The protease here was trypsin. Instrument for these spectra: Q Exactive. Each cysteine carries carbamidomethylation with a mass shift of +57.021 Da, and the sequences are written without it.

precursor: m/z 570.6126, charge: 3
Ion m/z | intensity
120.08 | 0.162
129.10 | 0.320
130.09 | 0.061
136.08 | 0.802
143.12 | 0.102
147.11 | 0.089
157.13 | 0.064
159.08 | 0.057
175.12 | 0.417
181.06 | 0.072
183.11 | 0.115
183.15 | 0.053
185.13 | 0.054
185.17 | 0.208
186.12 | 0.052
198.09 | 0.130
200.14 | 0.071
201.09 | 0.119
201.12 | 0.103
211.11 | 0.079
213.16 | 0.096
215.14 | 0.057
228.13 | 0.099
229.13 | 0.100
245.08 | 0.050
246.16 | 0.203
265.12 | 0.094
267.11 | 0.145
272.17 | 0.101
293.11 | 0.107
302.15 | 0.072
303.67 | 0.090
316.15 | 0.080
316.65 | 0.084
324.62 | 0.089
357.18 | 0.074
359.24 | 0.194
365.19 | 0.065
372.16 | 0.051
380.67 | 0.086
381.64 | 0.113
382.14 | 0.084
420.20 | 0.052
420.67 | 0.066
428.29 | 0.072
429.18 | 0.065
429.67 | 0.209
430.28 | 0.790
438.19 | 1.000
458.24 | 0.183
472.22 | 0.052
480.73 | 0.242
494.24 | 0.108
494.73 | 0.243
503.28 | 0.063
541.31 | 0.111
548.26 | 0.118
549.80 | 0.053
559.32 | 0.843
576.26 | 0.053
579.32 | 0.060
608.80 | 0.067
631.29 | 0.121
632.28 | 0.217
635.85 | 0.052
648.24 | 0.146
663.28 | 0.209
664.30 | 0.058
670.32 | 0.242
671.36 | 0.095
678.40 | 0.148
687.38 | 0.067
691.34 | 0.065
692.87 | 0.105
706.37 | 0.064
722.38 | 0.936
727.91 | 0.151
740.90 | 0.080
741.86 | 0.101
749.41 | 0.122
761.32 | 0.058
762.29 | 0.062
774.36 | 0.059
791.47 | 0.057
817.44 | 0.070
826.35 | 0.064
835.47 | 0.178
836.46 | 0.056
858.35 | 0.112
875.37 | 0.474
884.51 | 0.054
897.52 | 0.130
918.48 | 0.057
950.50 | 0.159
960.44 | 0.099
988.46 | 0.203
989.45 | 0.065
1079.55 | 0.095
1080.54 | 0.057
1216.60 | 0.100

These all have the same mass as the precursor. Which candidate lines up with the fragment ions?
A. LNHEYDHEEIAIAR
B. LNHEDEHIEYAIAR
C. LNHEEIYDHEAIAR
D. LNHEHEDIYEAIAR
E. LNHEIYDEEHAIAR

The answer is LNHEHEDIYEAIAR, option D.

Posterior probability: 0.99
Fragment assignments:
| m/z | ion |
|---|---|
| 136.08 | imm Y |
| 157.13 | int(AI-CO) |
| 175.12 | y1 |
| 185.13 | int(AI) |
| 200.14 | a2 |
| 201.09 | int(EA) |
| 211.11 | b2-NH3 |
| 228.13 | b2 |
| 229.13 | y2-NH3 |
| 245.08 | int(ED) |
| 246.16 | y2 |
| 265.12 | int(YE-CO) |
| 267.11 | int(HE) |
| 293.11 | int(YE) |
| 316.15 | b5²⁺ |
| 359.24 | y3 |
| 365.19 | b3 |
| 372.16 | b6-NH3²⁺ |
| 380.67 | b6²⁺ |
| 382.14 | int(HED) |
| 429.18 | b7-H2O²⁺ |
| 429.67 | b7-NH3²⁺ |
| 430.28 | y4 |
| 438.19 | b7²⁺ |
| 494.24 | b4 |
| 494.73 | b8²⁺ |
| 541.31 | y5-H2O |
| 559.32 | y5 |
| 576.26 | b9²⁺ |
| 608.80 | y10²⁺ |
| 631.29 | b5 |
| 722.38 | y6 |
| 741.86 | y12²⁺ |
| 835.47 | y7 |
| 858.35 | b7-NH3 |
| 875.37 | b7 |
| 950.50 | y8 |
| 988.46 | b8 |
| 1079.55 | y9 |
| 1216.60 | y10 |